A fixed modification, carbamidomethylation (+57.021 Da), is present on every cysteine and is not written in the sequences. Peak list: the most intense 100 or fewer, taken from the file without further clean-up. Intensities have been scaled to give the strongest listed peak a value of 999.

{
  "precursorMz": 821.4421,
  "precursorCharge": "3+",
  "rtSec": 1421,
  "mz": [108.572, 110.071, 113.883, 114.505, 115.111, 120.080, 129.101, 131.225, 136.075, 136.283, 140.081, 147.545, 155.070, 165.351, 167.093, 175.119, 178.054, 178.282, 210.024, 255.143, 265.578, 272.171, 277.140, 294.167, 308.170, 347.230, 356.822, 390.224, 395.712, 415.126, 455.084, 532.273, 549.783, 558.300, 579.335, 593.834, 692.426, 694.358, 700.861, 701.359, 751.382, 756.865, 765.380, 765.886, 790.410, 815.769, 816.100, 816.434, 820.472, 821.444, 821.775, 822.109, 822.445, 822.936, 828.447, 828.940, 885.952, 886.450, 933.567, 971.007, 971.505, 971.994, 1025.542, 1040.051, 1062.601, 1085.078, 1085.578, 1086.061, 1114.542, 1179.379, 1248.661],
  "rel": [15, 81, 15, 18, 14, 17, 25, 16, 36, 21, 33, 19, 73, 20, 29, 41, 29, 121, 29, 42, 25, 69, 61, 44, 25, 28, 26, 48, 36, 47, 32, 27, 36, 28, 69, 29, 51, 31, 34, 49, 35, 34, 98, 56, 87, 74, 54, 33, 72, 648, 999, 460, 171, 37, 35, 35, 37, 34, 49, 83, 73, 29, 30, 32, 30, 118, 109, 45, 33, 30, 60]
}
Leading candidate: HRPRPYPPNVGEEIQIGHIPR (0.99)
PTMs: none | Elemental formula: C110H172N36O29 | Precursor error: -1.9 ppm | Share of listed intensity explained: 78% | Cleavages seen: 11 of 20 | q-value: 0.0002 | Protein: Fibronectin (FN1, P02751) | Protein positions: 2162-2182 | Observed mass: 2461.304 Da
Peak annotations:
175.119: y1
272.171: y2
579.335: y5
692.426: y6
933.567: y8
1062.601: y9
1248.661: y11
828.447: y15 2+
1085.078: y19 2+
294.167: b2
558.300: b9 2+
700.861: b12 2+
765.380: b13 2+
885.952: b15 2+
971.007: b17 2+
255.143: y2-NH3
277.140: b2-NH3
790.410: b6-NH3
395.712: b6-NH3 2+
549.783: b9-NH3 2+
756.865: b13-NH3 2+
815.769: precursor-NH3 3+
821.444: precursor 3+
308.170: internal IGH
110.071: imm. H
136.075: imm. Y
701.359: b12 2+ 13C
765.886: b13 2+ 13C
816.100: precursor-NH3 3+ 13C
816.434: precursor-NH3 3+ 13C2
821.775: precursor 3+ 13C
822.109: precursor 3+ 13C2
822.445: precursor 3+ 13C3
886.450: b15 2+ 13C
971.505: b17 2+ 13C
1085.578: y19 2+ 13C

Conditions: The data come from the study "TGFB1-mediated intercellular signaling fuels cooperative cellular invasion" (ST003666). Sample from Homo sapiens. Sample conditions: material: conditioned medium; strain: leader subpopulation. Enzyme used for proteolysis: trypsin. Spectra were acquired by HCD fragmentation; the instrument was Thermo Orbitrap Fusion Lumos Tribrid.